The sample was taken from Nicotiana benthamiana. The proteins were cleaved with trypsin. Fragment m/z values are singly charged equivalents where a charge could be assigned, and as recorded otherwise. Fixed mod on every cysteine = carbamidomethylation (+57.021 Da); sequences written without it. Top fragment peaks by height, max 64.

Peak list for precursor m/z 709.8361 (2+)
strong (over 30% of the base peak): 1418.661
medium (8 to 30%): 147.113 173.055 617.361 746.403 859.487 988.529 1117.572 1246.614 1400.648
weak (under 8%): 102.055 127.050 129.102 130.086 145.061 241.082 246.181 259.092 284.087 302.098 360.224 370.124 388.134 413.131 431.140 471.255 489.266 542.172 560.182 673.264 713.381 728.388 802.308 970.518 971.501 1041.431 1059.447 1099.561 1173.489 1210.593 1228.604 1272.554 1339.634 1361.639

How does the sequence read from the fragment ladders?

Taking the precursor at m/z 709.8361 with its charge of 2+, we get a neutral mass of 1417.658 Da.

Series: y; read from: C-terminus; start: water plus a proton (19.018):
y1 147.113: +128.095 = K
y2 246.181: +99.068 = V
y3 360.224: +114.043 = N
y4 489.266: +129.042 = E
y5 617.361: +128.095 = K
y6 746.403: +129.042 = E
y7 859.487: +113.084 = L/I
y8 988.529: +129.042 = E
y9 1117.572: +129.043 = E
y10 1246.614: +129.042 = E
y11 1361.639: +115.025 = D
Gap from the last y ion to MH+: 57.03 = G

b-ion ladder, read starting at the N-terminus, from a single proton (1.007):
b2 173.055: +172.048 = possibly D + G
b3 302.098: +129.043 = E
b4 431.140: +129.042 = E
b5 560.182: +129.042 = E
b6 673.264: +113.082 = L/I
b7 802.308: +129.044 = E
b9 1059.447: +257.139 = possibly E + K, or R + T
b10 1173.489: +114.042 = N
b11 1272.554: +99.065 = V
Remaining mass between the last b ion and MH+ - H2O: 128.10 = K

The peptide comes out as GDEEELEKENVK, calculated mass 1417.657 Da. The mass differences alone cannot distinguish L from I.

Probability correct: 99%
Annotated peaks: 1418.661 is precursor | 988.529 is y8 | 859.487 is y7 | 1246.614 is y10 | 746.403 is y6 | 1117.572 is y9 | 147.113 is y1 | 617.361 is y5 | 173.055 is b2 | 1228.604 is y10-H2O | 302.098 is b3 | 1173.489 is b10 | 102.055 is imm E | 129.102 is y1-H2O | 259.092 is int. EE | 489.266 is y4 | 1099.561 is y9-H2O | 560.182 is b5 | 431.140 is b4 | 1272.554 is b11 | 130.086 is y1-NH3 | 360.224 is y3 | 970.518 is y8-H2O | 1059.447 is b9 | 1361.639 is y11 | 246.181 is y2 | 673.264 is b6 | 802.308 is b7 | 413.131 is b4-H2O | 241.082 is int. EE-H2O | 728.388 is y6-H2O | 542.172 is b5-H2O | 145.061 is a2 | 471.255 is y4-H2O | 388.134 is int. EEE | 971.501 is y8-NH3 | 370.124 is int. EEE-H2O | 284.087 is b3-H2O | 1041.431 is b9-H2O